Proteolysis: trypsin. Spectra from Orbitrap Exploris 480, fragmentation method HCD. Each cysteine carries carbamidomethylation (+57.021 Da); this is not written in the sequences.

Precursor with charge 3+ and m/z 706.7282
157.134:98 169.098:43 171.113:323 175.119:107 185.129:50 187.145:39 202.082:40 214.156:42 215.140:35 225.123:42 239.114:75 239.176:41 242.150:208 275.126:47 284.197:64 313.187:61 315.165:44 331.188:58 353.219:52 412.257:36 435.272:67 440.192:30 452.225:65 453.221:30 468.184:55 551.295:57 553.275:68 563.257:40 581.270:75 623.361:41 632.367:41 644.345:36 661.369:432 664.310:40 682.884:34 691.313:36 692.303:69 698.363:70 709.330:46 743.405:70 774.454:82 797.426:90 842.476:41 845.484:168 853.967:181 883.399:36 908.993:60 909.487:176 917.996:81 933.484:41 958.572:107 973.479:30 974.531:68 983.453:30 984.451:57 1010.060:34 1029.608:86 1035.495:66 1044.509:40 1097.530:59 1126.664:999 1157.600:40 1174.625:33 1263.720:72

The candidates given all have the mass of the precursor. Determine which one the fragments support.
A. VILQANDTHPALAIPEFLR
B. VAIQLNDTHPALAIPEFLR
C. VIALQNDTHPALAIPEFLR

VAIQLNDTHPALAIPEFLR (B).

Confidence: high, 99%
Marked peaks: 175.12 [y(1)], 435.27 [y(3)], 661.37 [y(5)], 331.19 [y(5)(2+)], 774.45 [y(6)], 845.48 [y(7)], 958.57 [y(8)], 1029.61 [y(9)], 1126.66 [y(10)], 1263.72 [y(11)], 632.37 [y(11)(2+)], 682.88 [y(12)(2+)], 797.43 [y(14)(2+)], 853.97 [y(15)(2+)], 918.00 [y(16)(2+)], 974.53 [y(17)(2+)], 1010.06 [y(18)(2+)], 171.11 [b(2)], 284.20 [b(3)], 412.26 [b(4)], 644.35 [y(5)-NH3], 623.36 [y(11)-H2O(2+)], 908.99 [y(16)-H2O(2+)], 909.49 [y(16)-NH3(2+)], 157.13 [internal AI-CO], 169.10 [internal PA], 185.13 [internal AI], 214.16 [internal IQ-CO], 239.11 [internal TH], 242.15 [internal IQ], 313.19 [internal AIQ], 353.22 [internal PALA], 468.18 [internal NDTH]